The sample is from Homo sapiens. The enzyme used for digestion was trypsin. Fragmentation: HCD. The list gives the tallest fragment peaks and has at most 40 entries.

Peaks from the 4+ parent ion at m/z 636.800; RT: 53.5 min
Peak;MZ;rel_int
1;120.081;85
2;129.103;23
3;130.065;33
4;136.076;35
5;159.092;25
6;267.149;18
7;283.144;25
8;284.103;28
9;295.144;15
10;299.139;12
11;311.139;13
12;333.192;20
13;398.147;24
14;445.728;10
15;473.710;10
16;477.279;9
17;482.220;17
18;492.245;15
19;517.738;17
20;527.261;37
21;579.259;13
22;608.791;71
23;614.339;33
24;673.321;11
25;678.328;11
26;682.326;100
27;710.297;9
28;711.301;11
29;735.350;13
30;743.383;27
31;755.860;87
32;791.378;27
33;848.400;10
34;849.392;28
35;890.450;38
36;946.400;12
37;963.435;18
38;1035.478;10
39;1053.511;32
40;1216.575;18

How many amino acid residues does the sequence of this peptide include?
20 residues in total.

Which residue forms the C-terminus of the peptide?
It is lysine (K).

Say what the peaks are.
{"F immonium": 120.081, "y1-H2O": 129.103, "Y immonium": 136.076, "W immonium": 159.092, "internal FF-CO": 267.149, "internal FY-CO": 283.144, "internal FF": 295.144, "internal FY": 311.139, "y7 2+": 445.728, "b8-NH3 2+": 473.710, "y4": 477.279, "b8 2+": 482.220, "b4": 492.245, "b9 2+": 517.738, "y8 2+": 527.261, "y9 2+": 608.791, "y5": 614.339, "y10-H2O 2+": 673.321, "b5": 678.328, "y10 2+": 682.326, "b6": 735.350, "y6": 743.383, "y11 2+": 755.860, "y12 2+": 791.378, "y13 2+": 848.400, "b7": 849.392, "y7": 890.450, "b8-NH3": 946.400, "b8": 963.435, "y8": 1053.511, "y9": 1216.575}

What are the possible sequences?
KFSEWGNNAFFYYFEHRSSK
Confidence in the match: 99%
Alternative assignments: nothing close